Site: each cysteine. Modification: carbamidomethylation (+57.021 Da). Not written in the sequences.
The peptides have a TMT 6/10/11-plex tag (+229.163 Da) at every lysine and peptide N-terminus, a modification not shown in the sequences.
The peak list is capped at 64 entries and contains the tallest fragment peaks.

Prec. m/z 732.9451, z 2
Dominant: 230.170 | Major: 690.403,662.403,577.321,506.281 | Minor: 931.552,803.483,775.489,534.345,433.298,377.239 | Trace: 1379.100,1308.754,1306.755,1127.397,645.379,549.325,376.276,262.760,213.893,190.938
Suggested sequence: FEALLQTGK (prob. 0.99)
Modifications: only the fixed ones
Explained intensity: 89%
Backbone bonds with an ion: 8 of 8
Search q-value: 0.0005
Protein: Interleukin-1 receptor-associated kinase 4 (IRAK4, Q9NWZ3)
Protein positions: 56-64
Species: Homo sapiens
Neutral mass: 1463.876 Da
Order not shown by the fragments: none
Assignments: y1 at 376.276 | y2 at 433.298 | y3 at 534.345 | y4 at 662.403 | y5 at 775.489 | b1 at 377.239 | b2 at 506.281 | b3 at 577.321 | b4 at 690.403 | b5 at 803.483 | b6 at 931.552 | y4-NH3 at 645.379 | a3 at 549.325 | cleaved tag at 230.170

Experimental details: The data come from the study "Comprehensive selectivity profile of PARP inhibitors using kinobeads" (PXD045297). Source species: Homo sapiens. Sample details: material: lysate mix of HEK293, K-562, HepG2 cells and placenta; method: kinobeads pull-down, TMT labelled. Digestion: trypsin.